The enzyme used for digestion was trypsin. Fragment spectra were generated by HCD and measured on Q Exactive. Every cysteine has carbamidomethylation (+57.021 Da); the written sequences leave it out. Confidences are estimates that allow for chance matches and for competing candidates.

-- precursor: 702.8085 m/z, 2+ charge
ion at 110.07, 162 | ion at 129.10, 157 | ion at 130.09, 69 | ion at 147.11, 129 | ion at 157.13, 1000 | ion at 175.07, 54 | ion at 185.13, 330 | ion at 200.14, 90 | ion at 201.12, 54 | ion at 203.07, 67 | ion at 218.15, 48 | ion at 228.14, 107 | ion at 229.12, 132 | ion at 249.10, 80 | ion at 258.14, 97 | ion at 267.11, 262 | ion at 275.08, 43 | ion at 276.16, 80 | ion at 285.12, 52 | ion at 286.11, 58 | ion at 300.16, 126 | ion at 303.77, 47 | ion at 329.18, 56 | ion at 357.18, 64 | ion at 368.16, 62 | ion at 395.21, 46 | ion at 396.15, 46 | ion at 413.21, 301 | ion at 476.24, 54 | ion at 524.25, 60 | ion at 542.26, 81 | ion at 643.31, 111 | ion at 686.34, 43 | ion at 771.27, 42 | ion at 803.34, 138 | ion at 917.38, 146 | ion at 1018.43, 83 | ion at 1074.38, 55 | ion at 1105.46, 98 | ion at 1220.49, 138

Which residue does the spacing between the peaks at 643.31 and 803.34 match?
The separation is 160.03, consistent with cysteine (C) with carbamidomethylation at residue mass 160.03.

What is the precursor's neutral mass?
Using (m/z − 1.00728) × 2, the mass is 1403.602 Da.

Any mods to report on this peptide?
None to report.

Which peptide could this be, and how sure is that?
ALDSTNCTEHEK
Estimated probability: 0.99

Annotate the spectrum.
110.07 -> Imm-H, 129.10 -> y1-H2O, 130.09 -> y1-NH3, 147.11 -> y1, 157.13 -> a2, 175.07 -> internal DS-CO, 185.13 -> b2, 201.12 -> internal LD-CO, 203.07 -> internal DS, 229.12 -> internal LD, 249.10 -> internal EH-H2O, 258.14 -> y2-H2O, 267.11 -> internal EH, 275.08 -> internal NC, 276.16 -> y2, 300.16 -> b3, 368.16 -> internal TEH, 395.21 -> y3-H2O, 396.15 -> internal EHE, 413.21 -> y3, 524.25 -> y4-H2O, 542.26 -> y4, 643.31 -> y5, 803.34 -> y6, 917.38 -> y7, 1018.43 -> y8, 1105.46 -> y9, 1220.49 -> y10